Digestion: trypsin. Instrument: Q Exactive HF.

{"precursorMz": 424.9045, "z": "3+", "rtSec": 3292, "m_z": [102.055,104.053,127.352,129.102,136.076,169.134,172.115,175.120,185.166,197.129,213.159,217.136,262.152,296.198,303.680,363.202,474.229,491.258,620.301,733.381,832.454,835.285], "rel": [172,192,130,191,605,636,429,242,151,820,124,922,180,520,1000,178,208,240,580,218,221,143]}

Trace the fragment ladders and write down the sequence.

Since the precursor at m/z 424.9045 has charge 3+, its neutral mass is 1271.692 Da.

y ladder, read from the C-terminal end, beginning with water plus a proton (19.018):
y1 175.120: +156.102 = R
y2 262.152: +87.032 = S
y3 363.202: +101.050 = T
y4 491.258: +128.056 = Q
y5 620.301: +129.043 = E
y6 733.381: +113.080 = L/I
y7 832.454: +99.073 = V
MH+ exceeds the last y ion by 440.24, corresponding to an unresolved gap

These steps get as far as {440.24}VLEQTSR, leaving the gaps open. L stands for leucine or isoleucine, which have the same mass.

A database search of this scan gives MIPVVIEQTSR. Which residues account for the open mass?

MIPV accounts for the 440.24 gap (calc. 440.246).
Total: 1271.691 Da calculated, 1271.692 Da from the precursor.

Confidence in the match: 99%
Peak annotations: a2 at 217.136 | y5 at 620.301 | int PVV at 296.198 | y1 at 175.120 | y4 at 491.258 | y7 at 832.454 | y6 at 733.381 | y4-NH3 at 474.229 | imm M at 104.053 | y2 at 262.152 | y3 at 363.202 | imm E at 102.055